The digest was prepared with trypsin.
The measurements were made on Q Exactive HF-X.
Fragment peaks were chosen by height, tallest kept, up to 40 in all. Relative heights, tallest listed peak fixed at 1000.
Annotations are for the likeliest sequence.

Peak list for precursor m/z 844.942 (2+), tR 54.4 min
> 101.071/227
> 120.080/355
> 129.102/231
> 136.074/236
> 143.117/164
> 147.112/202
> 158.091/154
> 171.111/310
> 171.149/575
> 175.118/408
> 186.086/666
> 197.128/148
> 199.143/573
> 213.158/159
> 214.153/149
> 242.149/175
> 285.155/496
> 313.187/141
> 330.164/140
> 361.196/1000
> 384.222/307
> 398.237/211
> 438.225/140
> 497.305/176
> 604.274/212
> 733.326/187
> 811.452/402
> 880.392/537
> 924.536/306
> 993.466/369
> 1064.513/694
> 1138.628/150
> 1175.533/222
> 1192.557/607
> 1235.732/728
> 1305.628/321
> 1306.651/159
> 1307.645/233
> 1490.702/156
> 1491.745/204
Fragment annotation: y1+ +R (175.118); y2+ +W (361.196); y4+ +QD (604.274); y5+ +E (733.326); y6+ +F (880.392); y7+ +I (993.466); y8+ +A (1064.513); y9+ +Q (1192.557); b2+ +VV (199.143); b4+ +GQ (384.222); b5+ +I (497.305); y1-NH3+ (158.091); y9-NH3+ (1175.533); a2+ (171.149); int. GQ (186.086); int. QI-CO (214.153); int. QI (242.149); int. VGQ (285.155); int. IQA (313.187); int. VGQI (398.237); imm. Q (101.071); imm. F (120.080)
Interpretation: VVGQIQAIFEQDWR (confidence 0.99)
Modified residues: none; Chemical formula: C77H117N21O22; Calculated monoisotopic mass: 1687.8682 Da; Backbone bonds with an ion: 10 of 13; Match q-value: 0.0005; Measured neutral mass: 1687.869 Da; Stretches of unproven order: G3-Q4, Q11-D12